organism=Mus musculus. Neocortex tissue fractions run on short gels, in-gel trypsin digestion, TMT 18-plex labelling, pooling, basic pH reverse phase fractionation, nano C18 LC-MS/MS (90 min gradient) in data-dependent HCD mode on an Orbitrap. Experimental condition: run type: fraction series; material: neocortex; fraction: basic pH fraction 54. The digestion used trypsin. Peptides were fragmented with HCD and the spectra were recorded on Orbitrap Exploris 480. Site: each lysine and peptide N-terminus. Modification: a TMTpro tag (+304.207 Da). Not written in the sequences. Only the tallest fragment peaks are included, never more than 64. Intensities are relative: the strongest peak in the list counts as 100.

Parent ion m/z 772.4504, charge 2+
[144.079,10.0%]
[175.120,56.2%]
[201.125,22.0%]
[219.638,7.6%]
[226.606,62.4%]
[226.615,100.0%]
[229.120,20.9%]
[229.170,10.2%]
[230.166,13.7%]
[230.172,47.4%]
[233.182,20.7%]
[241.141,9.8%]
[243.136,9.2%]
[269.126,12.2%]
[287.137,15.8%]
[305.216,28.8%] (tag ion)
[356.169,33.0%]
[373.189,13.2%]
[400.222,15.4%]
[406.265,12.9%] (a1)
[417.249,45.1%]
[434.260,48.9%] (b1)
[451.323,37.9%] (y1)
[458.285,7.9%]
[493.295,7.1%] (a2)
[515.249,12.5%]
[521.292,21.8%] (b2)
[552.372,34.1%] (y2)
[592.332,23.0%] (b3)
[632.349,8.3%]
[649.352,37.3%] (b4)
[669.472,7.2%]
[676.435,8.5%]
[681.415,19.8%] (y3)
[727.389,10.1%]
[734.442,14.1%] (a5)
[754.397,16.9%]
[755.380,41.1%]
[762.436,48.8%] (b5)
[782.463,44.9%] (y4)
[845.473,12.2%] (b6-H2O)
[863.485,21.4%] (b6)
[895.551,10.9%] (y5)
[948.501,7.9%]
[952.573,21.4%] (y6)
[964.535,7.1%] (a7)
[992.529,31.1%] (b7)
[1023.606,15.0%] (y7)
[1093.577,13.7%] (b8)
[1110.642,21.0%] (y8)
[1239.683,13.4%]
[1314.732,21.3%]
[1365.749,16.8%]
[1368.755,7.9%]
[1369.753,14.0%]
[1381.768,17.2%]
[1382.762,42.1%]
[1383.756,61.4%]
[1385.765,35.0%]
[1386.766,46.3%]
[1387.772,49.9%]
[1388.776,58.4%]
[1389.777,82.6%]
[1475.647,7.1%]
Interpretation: ESAGLTETK
Certainty: 0.99
Also possible: -
Modified residues: only the fixed ones | Chemical formula: C54[13C]14H116N12[15N]4O23 | Theoretical neutral mass: 1542.8750 Da | Explained intensity: 32% | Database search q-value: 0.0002 | Protein: Tyrosine-protein phosphatase non-receptor type 13 (Ptpn13, Q64512) | Measured neutral mass: 1542.886 Da | Order not fixed by the main ion series: none